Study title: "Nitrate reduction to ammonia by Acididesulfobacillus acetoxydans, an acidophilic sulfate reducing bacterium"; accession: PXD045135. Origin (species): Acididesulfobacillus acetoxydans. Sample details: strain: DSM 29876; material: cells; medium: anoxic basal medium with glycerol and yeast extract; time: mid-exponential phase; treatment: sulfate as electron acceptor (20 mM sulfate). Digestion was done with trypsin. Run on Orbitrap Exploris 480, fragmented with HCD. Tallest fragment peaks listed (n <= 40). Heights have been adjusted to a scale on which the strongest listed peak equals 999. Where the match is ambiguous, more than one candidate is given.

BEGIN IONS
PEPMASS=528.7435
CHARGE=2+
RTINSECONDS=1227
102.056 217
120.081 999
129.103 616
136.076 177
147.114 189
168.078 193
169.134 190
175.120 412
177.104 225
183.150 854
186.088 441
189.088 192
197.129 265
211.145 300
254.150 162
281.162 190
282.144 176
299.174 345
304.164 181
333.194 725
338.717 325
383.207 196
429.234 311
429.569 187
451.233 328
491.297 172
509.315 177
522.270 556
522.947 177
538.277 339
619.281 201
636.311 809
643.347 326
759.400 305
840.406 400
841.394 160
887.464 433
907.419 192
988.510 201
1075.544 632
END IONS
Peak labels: 120.08 Imm-F, 636.31 y5, 522.27 y4, 175.12 y1, 840.41 y7, 451.23 y3, 102.06 a1, 619.28 y5-17, 189.09 a2, 304.16 y2
Top hit: ESGFNAFER, probability 99%
Modified residues: none; Chemical formula: C46H65N13O16; Theoretical neutral mass: 1055.4672 Da; Precursor error: +4.9 ppm; Intensity explained: 32%; Backbone bonds with an ion: 6 of 8; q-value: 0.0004; Source protein: PRC-barrel domain protein (DEACI_1394, A0A8S0XBC6); Protein positions: 193-201; Measured neutral mass: 1055.472 Da
Likely interfering peptide: QGIPISTGASYKFSK/3 at m/z 528.62, with 147.11 y1, 186.09 b2, 299.17 b3, 887.46 y8, 988.51 y9, 1075.54 b11